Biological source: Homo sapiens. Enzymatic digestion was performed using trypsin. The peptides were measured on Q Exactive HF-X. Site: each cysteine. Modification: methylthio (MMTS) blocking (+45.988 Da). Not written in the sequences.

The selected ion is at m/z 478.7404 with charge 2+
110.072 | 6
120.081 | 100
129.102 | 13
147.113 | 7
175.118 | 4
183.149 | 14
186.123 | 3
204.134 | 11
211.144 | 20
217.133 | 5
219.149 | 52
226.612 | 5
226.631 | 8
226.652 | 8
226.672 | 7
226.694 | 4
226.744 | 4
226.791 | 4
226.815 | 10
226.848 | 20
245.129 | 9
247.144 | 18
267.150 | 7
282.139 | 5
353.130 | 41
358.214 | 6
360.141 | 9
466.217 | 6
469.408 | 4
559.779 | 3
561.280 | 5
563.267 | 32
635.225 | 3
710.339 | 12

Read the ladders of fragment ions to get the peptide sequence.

For the precursor at m/z 478.7404 in charge state 2+, the neutral mass is 955.466 Da.

The y ladder begins at 19.018 (water plus a proton) and is read from the C-terminus:
y1 147.113: +128.095 = K
y2 204.134: +57.021 = G
y3 353.130: +148.996 = C(+45.99)
y4 466.217: +113.087 = L/I
y5 563.267: +97.050 = P
y6 710.339: +147.072 = F
From the last y ion to the intact peptide (MH+): 246.13 = a gap that fits F + V (order open)

What the steps support is {246.13}FPLCGK; they leave the rest open. Each L may be isoleucine.

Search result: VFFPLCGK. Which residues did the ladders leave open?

- VF: calculated 246.137, observed 246.13
Whole peptide: calculated 955.466 Da, measured 955.466.

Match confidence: almost certain, 99%
Fragment annotation: [(147.113, "y1"), (204.134, "y2"), (353.130, "y3"), (466.217, "y4"), (563.267, "y5"), (282.139, "y5++"), (710.339, "y6"), (247.144, "b2"), (129.102, "y1-H2O"), (186.123, "y2-H2O"), (219.149, "a2"), (183.149, "internal PL-CO"), (211.144, "internal PL"), (217.133, "internal FP-CO"), (245.129, "internal FP"), (358.214, "internal FPL"), (360.141, "internal PLC"), (120.081, "immonium F")]